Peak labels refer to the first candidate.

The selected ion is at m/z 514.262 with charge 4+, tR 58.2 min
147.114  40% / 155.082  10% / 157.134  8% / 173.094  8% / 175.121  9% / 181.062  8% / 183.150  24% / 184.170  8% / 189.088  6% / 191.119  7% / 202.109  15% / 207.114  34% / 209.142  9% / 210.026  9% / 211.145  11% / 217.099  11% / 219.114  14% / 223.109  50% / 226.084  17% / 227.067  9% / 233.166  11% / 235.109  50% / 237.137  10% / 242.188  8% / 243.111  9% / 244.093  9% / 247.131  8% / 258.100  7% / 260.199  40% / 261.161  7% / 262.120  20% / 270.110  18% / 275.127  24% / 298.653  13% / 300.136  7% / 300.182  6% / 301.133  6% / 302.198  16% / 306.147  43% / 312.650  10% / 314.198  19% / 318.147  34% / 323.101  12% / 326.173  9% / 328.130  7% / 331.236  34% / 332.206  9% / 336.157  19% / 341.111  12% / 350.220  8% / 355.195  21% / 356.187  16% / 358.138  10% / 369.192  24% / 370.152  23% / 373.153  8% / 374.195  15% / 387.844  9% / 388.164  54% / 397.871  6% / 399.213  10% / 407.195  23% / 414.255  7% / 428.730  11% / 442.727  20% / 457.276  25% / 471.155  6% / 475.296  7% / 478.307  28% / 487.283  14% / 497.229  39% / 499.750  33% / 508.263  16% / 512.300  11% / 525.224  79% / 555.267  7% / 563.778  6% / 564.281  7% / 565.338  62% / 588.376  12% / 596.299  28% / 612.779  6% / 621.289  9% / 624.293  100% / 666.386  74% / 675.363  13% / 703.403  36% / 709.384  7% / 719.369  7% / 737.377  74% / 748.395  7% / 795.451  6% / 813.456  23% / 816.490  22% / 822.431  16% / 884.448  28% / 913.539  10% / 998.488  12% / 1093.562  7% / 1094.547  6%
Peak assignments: y1 = 147.114 | y2 = 260.199 | y3 = 331.236 | y4 = 478.307 | y5 = 565.338 | y6 = 666.386 | y7 = 813.456 | b3 = 388.164 | b4 = 525.224 | b5 = 624.293 | b5(2+) = 312.650 | b6 = 737.377 | b6(2+) = 369.192 | b7 = 884.448 | b7(2+) = 442.727 | b8 = 998.488 | b8(2+) = 499.750 | b9(2+) = 563.778 | b10(2+) = 621.289 | y2-H2O = 242.188 | y7-H2O = 795.451 | b3-H2O = 370.152 | b6-H2O = 719.369 | b9-NH3(2+) = 555.267 | b10-NH3(2+) = 612.779 | a2 = 223.109 | a4 = 497.229 | a5 = 596.299 | a6 = 709.384 | TS internal = 189.088 | FA-CO internal = 191.119 | SF-CO internal = 207.114 | HV-CO internal = 209.142 | SF-H2O internal = 217.099 | FA internal = 219.114 | LF-CO internal = 233.166 | SF internal = 235.109 | HV internal = 237.137 | NQ internal = 243.111 | QD internal = 244.093 | HH-CO internal = 247.131 | LF internal = 261.161 | FN internal = 262.120 | HH internal = 275.127 | YH internal = 301.133 | SFA internal = 306.147 | FTS-H2O internal = 318.147 | FTS internal = 336.157 | HVL internal = 350.220 | NQD internal = 358.138 | HHV internal = 374.195 | TSFA internal = 407.195 | HHVL internal = 487.283 | b9(2+) 13C = 564.281
Top hit: SYHHVLFNQDFTSFALK [high]
Mods: none | Molecular formula: C97H136N24O26 | Matched intensity: 71% | Bond coverage: 14 of 16 | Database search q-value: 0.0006 | Protein match: Extracellular solute-binding protein, family protein 5, putative (MSMEG_0643, A0QQ65) | Position in protein: 535-551 | Measured neutral mass: 2053.019 Da | Order not shown by the fragments: S1-H3

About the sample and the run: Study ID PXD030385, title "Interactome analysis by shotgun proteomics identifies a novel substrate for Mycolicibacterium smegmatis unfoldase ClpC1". The sample derives from Mycolicibacterium smegmatis MC2 155. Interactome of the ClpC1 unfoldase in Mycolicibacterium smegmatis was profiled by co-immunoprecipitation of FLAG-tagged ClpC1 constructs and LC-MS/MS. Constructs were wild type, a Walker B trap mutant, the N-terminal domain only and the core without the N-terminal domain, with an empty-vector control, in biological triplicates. Conditions of this sample: strain: MC2155; treatment: anti-FLAG co-immunoprecipitation. Proteins were proteolysed with trypsin. The instrument in this experiment was Q Exactive.